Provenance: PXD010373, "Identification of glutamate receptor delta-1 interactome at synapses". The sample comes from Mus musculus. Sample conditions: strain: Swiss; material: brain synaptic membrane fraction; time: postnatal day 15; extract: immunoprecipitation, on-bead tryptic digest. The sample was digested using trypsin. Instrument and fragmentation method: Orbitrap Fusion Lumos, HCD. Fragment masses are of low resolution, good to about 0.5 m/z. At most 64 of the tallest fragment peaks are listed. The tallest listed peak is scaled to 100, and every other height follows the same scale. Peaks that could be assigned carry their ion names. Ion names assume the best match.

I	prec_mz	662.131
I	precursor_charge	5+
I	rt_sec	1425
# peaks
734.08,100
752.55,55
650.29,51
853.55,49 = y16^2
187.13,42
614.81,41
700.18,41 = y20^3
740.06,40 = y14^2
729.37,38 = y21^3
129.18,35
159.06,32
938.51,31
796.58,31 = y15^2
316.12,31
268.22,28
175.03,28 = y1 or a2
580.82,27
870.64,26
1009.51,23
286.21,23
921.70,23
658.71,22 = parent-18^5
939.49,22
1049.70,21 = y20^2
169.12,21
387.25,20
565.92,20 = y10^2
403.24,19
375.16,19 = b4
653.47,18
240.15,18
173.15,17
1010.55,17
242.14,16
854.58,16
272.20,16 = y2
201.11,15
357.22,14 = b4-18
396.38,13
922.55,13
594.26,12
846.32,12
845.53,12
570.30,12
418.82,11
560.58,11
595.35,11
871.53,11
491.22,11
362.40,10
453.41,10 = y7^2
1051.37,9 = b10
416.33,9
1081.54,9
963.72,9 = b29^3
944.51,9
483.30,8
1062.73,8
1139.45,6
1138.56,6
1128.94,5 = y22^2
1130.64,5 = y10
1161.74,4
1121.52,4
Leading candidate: DSTAPQRVPVASPSAHNISSSSGAPDRTNFPR, good
Modified residues: none; Formula: C138H220N46O49; Share of listed intensity explained: 28%; From protein: Isoform 3 of Serine/threonine-protein kinase MARK2 (Mark2, Q05512-3); Protein's organism: Mus musculus; Order taken from the database: D1-A4, P5-V10, P13-H16, G23-P25, D26-N29, P31-R32